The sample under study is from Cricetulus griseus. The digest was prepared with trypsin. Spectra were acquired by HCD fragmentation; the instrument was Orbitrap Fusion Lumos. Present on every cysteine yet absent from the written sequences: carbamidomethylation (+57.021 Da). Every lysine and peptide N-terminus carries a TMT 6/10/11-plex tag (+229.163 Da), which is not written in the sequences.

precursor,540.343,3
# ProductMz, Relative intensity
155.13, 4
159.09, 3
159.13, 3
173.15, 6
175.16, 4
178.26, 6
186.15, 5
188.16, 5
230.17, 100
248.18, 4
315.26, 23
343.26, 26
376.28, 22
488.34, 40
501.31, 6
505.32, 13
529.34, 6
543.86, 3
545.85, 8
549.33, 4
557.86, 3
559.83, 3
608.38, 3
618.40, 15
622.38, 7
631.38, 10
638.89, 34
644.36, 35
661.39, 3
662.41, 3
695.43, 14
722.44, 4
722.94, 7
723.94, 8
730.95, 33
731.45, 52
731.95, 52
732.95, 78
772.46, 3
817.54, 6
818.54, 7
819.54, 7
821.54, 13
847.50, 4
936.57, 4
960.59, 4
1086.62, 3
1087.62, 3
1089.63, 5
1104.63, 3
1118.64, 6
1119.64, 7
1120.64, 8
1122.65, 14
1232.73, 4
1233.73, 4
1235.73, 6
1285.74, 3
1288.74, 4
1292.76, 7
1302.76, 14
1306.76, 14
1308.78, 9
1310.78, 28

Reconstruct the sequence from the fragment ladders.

The neutral mass calculated from the precursor m/z 540.343 and charge 3+ is 1618.007 Da.

The y ladder begins at 19.018 (water plus a proton) and is read from the C-terminus:
y1 376.28: +357.26 = K(+229.16)
y2 505.32: +129.04 = E
y3 618.40: +113.08 = L/I
Interval from the last y ion to the full peptide (MH+): 1000.61 = an unresolved gap

Beginning at a proton (1.007), read the b ions from the N-terminus:
b1 343.26: +342.25 = L/I with the terminal +229.16
b2 529.34: +186.08 = W
b3 644.36: +115.02 = D

Across the two ladders, b 644.36 to the complement of y 618.40: 357.26 = K(+229.16)

IWDKLEK matches; calculated mass 1618.006 Da. The masses do not tell L from I, so that choice is not read from the ladders.

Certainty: 99%
Fragment ions: 230.17 [cleaved tag] | 488.34 [y(4)++] | 644.36 [b(3)+] | 638.89 [y(6)++] | 343.26 [b(1)+] | 315.26 [a(1)+] | 376.28 [y(1)+] | 618.40 [y(3)+] | 505.32 [y(2)+] | 545.85 [y(5)++] | 622.38 [b(6)++] | 529.34 [b(2)+] | 501.31 [b(4)++] | 557.86 [b(5)++] | 159.09 [imm. W] | 772.46 [internal WDKL]